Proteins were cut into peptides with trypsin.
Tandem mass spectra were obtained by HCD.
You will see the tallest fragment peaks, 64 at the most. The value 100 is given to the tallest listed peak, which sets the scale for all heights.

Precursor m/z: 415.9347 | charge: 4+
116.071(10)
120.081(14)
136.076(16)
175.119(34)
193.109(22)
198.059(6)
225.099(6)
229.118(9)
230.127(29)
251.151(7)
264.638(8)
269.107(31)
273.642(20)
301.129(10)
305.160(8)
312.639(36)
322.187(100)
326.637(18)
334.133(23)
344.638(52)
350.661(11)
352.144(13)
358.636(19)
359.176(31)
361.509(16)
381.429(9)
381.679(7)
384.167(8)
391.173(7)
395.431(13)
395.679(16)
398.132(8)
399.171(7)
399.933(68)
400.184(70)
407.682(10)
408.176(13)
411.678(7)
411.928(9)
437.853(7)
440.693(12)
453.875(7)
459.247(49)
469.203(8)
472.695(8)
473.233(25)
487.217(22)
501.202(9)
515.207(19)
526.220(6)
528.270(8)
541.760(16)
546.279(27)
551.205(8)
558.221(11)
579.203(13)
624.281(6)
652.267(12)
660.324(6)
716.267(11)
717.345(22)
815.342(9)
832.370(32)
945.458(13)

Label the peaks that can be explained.
175.119: y(1); 322.187: y(2); 459.247: y(3); 230.127: y(3)++; 546.279: y(4); 273.642: y(4)++; 660.324: y(5); 717.345: y(6); 359.176: y(6)++; 832.370: y(7); 945.458: y(8); 473.233: y(8)++; 541.760: y(9)++; 361.509: y(9)+++; 269.107: b(2); 579.203: b(4); 716.267: b(5); 358.636: b(5)++; 472.695: b(7)++; 501.202: b(8)++; 558.221: b(9)++; 305.160: y(2)-NH3; 528.270: y(4)-H2O; 264.638: y(4)-H2O++; 350.661: y(6)-NH3++; 815.342: y(7)-NH3; 407.682: y(7)-H2O++; 408.176: y(7)-NH3++; 352.144: b(3)-CH4SO; 398.132: b(3)-H2O; 515.207: b(4)-CH4SO; 652.267: b(5)-CH4SO; 399.933: prec-CH4SO++++; 411.678: prec-NH3++++; 225.099: internal-SH; 229.118: internal-LD; 251.151: internal-HL; 301.129: internal-YH; 400.184: internal-LDGN; 120.081: Imm-F; 136.076: Imm-Y; 411.928: prec-NH3++++ 13C

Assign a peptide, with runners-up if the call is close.
HMM[+15.9949]YHLDGNSHFR 0.95

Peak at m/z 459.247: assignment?
m/z 459.247, ion y(3), the last 3 residues (HFR), charge 1+.

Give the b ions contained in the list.
b2, b4, b5, b7, b8 and b9.